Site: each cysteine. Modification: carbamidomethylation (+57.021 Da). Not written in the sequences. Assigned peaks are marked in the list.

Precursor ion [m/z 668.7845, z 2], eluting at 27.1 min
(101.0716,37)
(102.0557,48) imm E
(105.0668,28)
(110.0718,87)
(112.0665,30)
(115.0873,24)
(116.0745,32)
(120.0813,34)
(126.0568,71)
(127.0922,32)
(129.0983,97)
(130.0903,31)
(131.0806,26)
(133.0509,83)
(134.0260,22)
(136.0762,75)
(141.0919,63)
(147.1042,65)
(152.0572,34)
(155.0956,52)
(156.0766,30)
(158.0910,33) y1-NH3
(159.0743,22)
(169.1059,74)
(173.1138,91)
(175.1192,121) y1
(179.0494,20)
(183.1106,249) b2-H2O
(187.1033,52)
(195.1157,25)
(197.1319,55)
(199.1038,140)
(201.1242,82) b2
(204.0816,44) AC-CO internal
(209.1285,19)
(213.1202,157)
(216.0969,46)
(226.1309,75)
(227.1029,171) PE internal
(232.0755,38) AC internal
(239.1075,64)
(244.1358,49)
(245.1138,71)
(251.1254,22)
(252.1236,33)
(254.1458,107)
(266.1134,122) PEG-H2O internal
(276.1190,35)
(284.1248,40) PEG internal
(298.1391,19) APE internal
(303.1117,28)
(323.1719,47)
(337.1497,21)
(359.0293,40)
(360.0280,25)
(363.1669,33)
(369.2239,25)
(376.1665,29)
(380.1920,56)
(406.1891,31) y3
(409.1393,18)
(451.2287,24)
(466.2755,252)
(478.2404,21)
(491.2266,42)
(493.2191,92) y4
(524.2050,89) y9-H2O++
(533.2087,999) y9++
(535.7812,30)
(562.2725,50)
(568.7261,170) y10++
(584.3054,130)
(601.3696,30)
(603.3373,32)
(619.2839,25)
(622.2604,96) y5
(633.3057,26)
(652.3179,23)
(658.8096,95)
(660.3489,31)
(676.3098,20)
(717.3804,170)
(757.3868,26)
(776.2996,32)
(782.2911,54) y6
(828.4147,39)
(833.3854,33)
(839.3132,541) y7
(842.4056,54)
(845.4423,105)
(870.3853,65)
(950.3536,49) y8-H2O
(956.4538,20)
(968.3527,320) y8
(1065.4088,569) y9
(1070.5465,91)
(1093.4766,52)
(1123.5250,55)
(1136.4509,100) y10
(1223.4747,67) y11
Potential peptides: {"LSAPEGCESACR": "99%"}
Error: -0.2 ppm
Explained intensity: 51%
Backbone bonds with an ion: 10 of 11
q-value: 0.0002
Taxon: Homo sapiens
Observed mass: 1335.554 Da
Termini: one end was not made by the enzyme
Residues the ladder does not order: A10-C11

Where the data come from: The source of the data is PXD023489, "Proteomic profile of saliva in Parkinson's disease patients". Taxon: Homo sapiens. Recorded for this sample: material: saliva. Protein cleavage by trypsin. Acquisition instrument: Q Exactive.